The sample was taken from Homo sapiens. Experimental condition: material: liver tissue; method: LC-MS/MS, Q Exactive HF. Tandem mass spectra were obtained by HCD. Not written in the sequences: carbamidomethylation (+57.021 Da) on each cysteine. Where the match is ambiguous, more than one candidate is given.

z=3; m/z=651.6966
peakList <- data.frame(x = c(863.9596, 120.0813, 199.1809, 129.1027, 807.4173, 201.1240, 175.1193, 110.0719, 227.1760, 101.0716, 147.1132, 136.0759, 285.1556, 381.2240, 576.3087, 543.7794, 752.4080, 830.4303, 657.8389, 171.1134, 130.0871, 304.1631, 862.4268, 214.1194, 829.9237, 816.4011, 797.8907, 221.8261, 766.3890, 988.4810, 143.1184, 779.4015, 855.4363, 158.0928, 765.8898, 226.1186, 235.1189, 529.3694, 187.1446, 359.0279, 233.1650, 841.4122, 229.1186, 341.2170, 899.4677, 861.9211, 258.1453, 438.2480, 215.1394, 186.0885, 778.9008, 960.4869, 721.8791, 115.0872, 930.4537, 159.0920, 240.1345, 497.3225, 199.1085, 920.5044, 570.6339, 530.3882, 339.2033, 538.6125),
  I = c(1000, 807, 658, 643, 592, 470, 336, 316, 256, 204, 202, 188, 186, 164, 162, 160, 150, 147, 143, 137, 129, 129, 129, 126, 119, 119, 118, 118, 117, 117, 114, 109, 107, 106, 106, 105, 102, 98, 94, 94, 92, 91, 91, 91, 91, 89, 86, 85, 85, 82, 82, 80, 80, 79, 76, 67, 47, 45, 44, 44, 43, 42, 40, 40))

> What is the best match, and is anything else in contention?
LILGNKIDRPEAISEER - very strong

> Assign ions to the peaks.
| m/z | ion |
|---|---|
| 158.0928 | y1-NH3 |
| 175.1193 | y1 |
| 199.1809 | a2 |
| 227.1760 | b2 |
| 285.1556 | internal LGN |
| 304.1631 | y2 |
| 538.6125 | y14+++ |
| 543.7794 | y9++ |
| 576.3087 | y15+++ |
| 657.8389 | y11++ |
| 721.8791 | y12++ |
| 778.9008 | y13++ |
| 779.4015 | y13++ 13C |
| 807.4173 | y14++ |
| 855.4363 | y15-NH3++ |
| 863.9596 | y15++ |
| 920.5044 | y16++ |
| 930.4537 | y8 |